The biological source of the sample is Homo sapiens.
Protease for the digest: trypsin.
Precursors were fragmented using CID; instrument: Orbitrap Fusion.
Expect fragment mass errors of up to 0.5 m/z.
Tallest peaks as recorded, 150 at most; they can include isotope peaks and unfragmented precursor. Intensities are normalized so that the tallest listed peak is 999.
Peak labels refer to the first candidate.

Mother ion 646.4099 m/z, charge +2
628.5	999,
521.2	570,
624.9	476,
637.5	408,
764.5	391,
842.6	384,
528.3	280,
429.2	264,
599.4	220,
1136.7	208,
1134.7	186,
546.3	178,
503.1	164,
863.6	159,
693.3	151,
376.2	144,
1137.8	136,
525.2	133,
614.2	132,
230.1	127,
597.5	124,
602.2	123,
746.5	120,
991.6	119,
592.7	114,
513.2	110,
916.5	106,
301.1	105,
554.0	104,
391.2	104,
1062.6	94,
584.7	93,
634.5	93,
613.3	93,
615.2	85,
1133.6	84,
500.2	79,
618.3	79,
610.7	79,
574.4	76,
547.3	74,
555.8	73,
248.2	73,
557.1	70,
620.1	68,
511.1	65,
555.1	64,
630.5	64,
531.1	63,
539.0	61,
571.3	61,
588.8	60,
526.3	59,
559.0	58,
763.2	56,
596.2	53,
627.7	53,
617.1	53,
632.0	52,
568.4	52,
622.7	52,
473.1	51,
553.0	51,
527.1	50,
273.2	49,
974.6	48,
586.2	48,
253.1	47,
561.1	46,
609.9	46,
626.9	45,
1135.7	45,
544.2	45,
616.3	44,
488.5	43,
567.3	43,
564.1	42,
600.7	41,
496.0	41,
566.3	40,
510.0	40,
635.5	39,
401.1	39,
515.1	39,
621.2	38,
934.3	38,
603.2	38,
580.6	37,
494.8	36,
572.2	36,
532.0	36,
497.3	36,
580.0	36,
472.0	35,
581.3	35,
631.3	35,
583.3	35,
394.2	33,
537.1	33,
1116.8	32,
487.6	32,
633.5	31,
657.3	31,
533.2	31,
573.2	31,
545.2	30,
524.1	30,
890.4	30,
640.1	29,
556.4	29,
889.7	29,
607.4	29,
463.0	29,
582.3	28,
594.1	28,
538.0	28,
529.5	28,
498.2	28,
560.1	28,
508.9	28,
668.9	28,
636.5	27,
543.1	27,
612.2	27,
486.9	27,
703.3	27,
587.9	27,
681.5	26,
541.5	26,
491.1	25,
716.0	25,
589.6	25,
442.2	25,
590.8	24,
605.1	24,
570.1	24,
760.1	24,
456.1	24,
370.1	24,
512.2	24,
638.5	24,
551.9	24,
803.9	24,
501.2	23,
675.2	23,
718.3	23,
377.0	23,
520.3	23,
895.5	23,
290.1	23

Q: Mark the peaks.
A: 376.2 y_1, 546.3 y_2, 693.3 y_3, 764.5 y_4, 863.6 y_5, 991.6 y_6, 301.1 b_1, 429.2 b_2, 528.3 b_3, 599.4 b_4, 746.5 b_5, 916.5 b_6, 581.3 b_4-H2O, 273.2 a_1, 637.5 precursor-H2O++, 377.0 y_1 isotope, 529.5 b_3 isotope, 547.3 y_2 isotope

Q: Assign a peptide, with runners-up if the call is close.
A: (+229.16)-AQVAFK(+42.01)K(+229.16)
Confidence in the match: secure, 99%
Alternatives: nothing close

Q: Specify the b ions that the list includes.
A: b1, b2, b3, b4, b5 and b6.

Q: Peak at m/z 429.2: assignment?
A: Peak m/z 429.2 -> b_2: the first 2 residues (AQ), charge 1+.

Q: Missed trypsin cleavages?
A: Missed cleavages: none.

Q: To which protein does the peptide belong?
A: Zinc finger protein 407 (ZNF407, Q9C0G0), residues 2072 to 2078.